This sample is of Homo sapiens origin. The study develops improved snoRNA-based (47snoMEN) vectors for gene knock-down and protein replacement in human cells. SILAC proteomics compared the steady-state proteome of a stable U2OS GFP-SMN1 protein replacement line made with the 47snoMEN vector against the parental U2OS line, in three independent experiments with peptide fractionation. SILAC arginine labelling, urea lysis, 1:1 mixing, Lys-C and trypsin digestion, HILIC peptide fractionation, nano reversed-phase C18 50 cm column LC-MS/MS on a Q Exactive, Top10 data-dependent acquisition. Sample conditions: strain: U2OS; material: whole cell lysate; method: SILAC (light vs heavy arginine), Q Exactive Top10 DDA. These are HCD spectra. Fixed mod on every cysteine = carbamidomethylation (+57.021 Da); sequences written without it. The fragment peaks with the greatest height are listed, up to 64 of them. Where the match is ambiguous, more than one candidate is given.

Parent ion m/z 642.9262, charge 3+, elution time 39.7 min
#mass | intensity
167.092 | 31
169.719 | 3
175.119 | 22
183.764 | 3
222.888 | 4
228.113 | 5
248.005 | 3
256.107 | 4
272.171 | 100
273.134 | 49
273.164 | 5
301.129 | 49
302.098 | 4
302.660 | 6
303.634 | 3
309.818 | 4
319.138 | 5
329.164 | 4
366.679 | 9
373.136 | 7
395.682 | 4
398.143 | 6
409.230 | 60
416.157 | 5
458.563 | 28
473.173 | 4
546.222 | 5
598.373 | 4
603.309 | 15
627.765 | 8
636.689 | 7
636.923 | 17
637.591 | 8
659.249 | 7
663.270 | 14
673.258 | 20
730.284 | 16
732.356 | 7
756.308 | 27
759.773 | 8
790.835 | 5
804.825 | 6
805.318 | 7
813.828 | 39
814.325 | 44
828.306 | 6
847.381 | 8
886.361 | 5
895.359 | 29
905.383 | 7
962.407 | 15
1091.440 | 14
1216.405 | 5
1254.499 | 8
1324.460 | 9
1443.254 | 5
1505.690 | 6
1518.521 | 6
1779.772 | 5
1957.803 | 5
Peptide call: HYN(deam)GEAYEDDEHHPRG [almost certain, 99%]
Modifications: deamidation on N3 | Calculated monoisotopic mass: 1925.7565 Da | Error: +0.1 ppm | Intensity explained: 52% | Protein match: DnaJ homolog subfamily A member 1 (DNAJA1, P31689) | Location: 375-390 | Protein's organism: Homo sapiens | Observed mass: 1925.757 Da | Order not shown by the fragments: H12-G16
Identified fragments:
ion	m/z
y5+	603.31
y6+ +E	732.36
y6++	366.68
y7+ +D	847.38
y8+ +D	962.41
y9+ +E	1091.44
y9++	546.22
y10+ +Y	1254.50
y10++	627.77
y11++ +A	663.27
y13++ +GE	756.31
y14++ +N(deam)	813.83
y15++ +Y	895.36
b2+ +HY	301.13
b3+ +N(deam)	416.16
b4+ +G	473.17
b6+ +EA	673.26
b11+	1324.46
y14-H2O++	804.83
y14-NH3++	805.32
y15-H2O++	886.36
b3-H2O+	398.14
a2+	273.13
p-H2O+++	636.92
N(deam)GE internal	302.10
N(deam)GEA internal	373.14
y14++ M+1	814.33